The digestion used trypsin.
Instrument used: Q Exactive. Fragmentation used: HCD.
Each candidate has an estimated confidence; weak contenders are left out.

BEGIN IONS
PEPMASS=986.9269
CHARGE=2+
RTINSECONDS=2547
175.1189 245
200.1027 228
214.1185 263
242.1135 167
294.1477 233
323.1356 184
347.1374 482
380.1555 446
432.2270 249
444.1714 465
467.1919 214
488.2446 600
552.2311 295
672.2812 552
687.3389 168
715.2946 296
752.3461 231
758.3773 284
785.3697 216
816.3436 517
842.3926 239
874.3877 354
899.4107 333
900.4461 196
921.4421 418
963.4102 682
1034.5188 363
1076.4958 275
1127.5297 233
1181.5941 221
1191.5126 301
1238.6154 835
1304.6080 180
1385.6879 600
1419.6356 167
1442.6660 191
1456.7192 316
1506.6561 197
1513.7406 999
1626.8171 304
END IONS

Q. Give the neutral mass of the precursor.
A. (m/z − 1.00728) × 2 = 1971.839 Da.

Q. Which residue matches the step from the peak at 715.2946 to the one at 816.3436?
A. The observed gap, 101.0490, agrees with the residue mass of threonine (T), 101.0477.

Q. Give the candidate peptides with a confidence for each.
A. (-17.03)-QNPGSSDLDIFTYEEM(+15.99)K (99%)

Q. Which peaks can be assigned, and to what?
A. PGS internal = 242.1135; y2 = 294.1477; b3 = 323.1356; b4 = 380.1555; PGSSD internal = 444.1714; b5 = 467.1919; y4 = 552.2311; y5 = 715.2946; y6-CH4SO = 752.3461; y6 = 816.3436; y15-CH4SO++ = 842.3926; y15++ = 874.3877; y7-CH4SO = 899.4107; y7 = 963.4102; y8 = 1076.4958; y9-CH4SO = 1127.5297; y9 = 1191.5126; y10 = 1304.6080; y11 = 1419.6356; y12-CH4SO = 1442.6660; y12 = 1506.6561
Likely also present: AGAM(+15.99)IGAFGFLYAAQPTDR (2+, m/z 986.98): y1 = 175.1189; b3 = 200.1027; b4 = 347.1374; y4 = 488.2446; y6 = 687.3389; y7 = 758.3773; y8 = 921.4421; y9 = 1034.5188; y10 = 1181.5941; y11 = 1238.6154; y12 = 1385.6879; y13 = 1456.7192; y14 = 1513.7406; y15 = 1626.8171